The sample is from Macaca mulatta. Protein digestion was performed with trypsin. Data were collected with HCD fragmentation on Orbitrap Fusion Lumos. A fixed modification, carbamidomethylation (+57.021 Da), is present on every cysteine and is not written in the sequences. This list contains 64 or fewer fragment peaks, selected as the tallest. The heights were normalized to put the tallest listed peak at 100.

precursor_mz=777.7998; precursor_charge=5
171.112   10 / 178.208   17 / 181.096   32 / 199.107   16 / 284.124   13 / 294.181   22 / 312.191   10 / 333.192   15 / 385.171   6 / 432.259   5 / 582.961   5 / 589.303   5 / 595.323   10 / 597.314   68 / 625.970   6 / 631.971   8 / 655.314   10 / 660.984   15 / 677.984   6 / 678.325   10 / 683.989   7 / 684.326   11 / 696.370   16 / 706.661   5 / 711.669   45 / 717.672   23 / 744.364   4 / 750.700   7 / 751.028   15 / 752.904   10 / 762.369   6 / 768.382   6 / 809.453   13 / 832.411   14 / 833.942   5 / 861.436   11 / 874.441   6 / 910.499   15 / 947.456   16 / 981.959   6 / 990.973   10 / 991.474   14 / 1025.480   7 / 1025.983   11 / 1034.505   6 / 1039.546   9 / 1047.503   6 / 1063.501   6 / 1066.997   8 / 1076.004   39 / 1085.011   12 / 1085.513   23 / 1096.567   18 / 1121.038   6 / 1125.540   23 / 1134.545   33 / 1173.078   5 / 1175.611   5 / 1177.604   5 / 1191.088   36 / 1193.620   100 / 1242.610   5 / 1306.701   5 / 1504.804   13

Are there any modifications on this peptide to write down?
No reportable modification.

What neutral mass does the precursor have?
In daltons, 3883.963, from (m/z − 1.00728) × 5.

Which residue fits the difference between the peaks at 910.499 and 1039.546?
Spacing 129.047 -> glutamate (E), residue mass 129.043.

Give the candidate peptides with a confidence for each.
NMATRPYSIHAHGVQTESSTVIPTLPGETLTYVWK (confidence 0.99)

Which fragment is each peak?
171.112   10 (internal-PT-CO) / 178.208   17 (?) / 181.096   32 (internal-PT-H2O) / 199.107   16 (internal-PT) / 284.124   13 (internal-PGE) / 294.181   22 (internal-IPT-H2O) / 312.191   10 (internal-IPT) / 333.192   15 (y2) / 385.171   6 (internal-PGET) / 432.259   5 (y3) / 582.961   5 (?) / 589.303   5 (?) / 595.323   10 (y4) / 597.314   68 (y10(2+)) / 625.970   6 (?) / 631.971   8 (b17(3+)) / 655.314   10 (?) / 660.984   15 (b18(3+)) / 677.984   6 (?) / 678.325   10 (?) / 683.989   7 (?) / 684.326   11 (?) / 696.370   16 (y5) / 706.661   5 (?) / 711.669   45 (?) / 717.672   23 (?) / 744.364   4 (?) / 750.700   7 (?) / 751.028   15 (?) / 752.904   10 (y13(2+)) / 762.369   6 (?) / 768.382   6 (b14(2+)) / 809.453   13 (y6) / 832.411   14 (b15(2+)) / 833.942   5 (?) / 861.436   11 (?) / 874.441   6 (?) / 910.499   15 (y7) / 947.456   16 (b17(2+)) / 981.959   6 (b18-H2O(2+)) / 990.973   10 (b18(2+)) / 991.474   14 (b18(2+)+i) / 1025.480   7 (b19-H2O(2+)) / 1025.983   11 (b19-NH3(2+)) / 1034.505   6 (b9) / 1039.546   9 (y8) / 1047.503   6 (?) / 1063.501   6 (?) / 1066.997   8 (?) / 1076.004   39 (b20-H2O(2+)) / 1085.011   12 (b20(2+)) / 1085.513   23 (b20(2+)+i) / 1096.567   18 (y9) / 1121.038   6 (?) / 1125.540   23 (b21-H2O(2+)) / 1134.545   33 (b21(2+)) / 1173.078   5 (?) / 1175.611   5 (y21(2+)) / 1177.604   5 (?) / 1191.088   36 (b22(2+)) / 1193.620   100 (y10) / 1242.610   5 (b11) / 1306.701   5 (y11) / 1504.804   13 (y13)

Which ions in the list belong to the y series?
y2, y3, y4, y5, y6, y7, y8, y9, y10, y11, y13 and y21.

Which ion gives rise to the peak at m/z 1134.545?
The signal at m/z 1134.545 is annotated b21(2+): the first 21 residues (NMATRPYSIHAHGVQTESSTV), charge 2+.

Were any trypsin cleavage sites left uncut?
There are none.

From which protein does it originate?
Ceruloplasmin (CP, F7GFB4), residues 826 to 860 (not unique: other genes encoding it, 1).